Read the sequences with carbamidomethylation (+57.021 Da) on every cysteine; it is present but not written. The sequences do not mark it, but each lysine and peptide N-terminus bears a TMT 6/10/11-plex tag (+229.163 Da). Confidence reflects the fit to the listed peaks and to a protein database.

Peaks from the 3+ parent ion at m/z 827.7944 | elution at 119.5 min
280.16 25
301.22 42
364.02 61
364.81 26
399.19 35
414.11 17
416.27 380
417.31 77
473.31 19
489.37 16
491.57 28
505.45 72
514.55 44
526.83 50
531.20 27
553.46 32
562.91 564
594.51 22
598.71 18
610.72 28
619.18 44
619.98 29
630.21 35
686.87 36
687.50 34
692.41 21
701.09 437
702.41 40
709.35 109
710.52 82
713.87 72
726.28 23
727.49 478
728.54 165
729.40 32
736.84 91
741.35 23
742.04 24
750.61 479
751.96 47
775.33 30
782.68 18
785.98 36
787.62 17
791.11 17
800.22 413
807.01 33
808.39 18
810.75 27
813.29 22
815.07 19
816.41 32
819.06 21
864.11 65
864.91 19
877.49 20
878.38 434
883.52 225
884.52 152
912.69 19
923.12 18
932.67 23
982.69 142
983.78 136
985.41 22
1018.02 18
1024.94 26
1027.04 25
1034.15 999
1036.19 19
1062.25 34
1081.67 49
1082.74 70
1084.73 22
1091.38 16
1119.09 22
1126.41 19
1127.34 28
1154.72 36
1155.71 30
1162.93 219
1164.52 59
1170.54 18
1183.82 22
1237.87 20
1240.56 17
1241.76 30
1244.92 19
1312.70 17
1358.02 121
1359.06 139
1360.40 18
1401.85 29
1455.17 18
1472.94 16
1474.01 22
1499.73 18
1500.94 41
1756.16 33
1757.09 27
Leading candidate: ADGPRPGEDLYVVGVPVTALAR
Match probability: 99%
Modifications: only the fixed ones; Molecular formula: C108[13C]4H182N29[15N]O33; Precursor mass error: +0.9 ppm; Share of listed intensity explained: 55%; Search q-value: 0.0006; Protein: Uncharacterized protein (PAPYR_8241, A0ABQ8UB27); Residues: 280-301; Measured neutral mass: 2480.361 Da; Order taken from the database: P4-E8, L10-Y11, G14-V15, P16-A19, L20-R22
Explained peaks: [(727.49, "y7"), (883.52, "y9"), (982.69, "y10"), (1081.67, "y11"), (1358.02, "y13"), (1472.94, "y14"), (736.84, "y14^2"), (301.22, "b1"), (416.27, "b2"), (473.31, "b3"), (505.45, "b8^2"), (562.91, "b9^2"), (701.09, "b11^2"), (750.61, "b12^2"), (800.22, "b13^2"), (1062.25, "b19^2"), (709.35, "b5-NH3 or y7-H2O"), (878.38, "y17^2 or b15^2"), (417.31, "b2 13C"), (728.54, "y7 13C"), (884.52, "y9 13C")]

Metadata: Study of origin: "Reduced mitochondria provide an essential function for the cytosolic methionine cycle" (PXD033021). Source species: Paratrimastix pyriformis. Sample details: material: cells; tmt channels: differential centrifugation subcellular fractions (LOPIT). The protein sample was treated with trypsin for digestion. Acquisition details: instrument Orbitrap Fusion, fragmentation CID. Expect fragment mass errors of up to 0.5 m/z.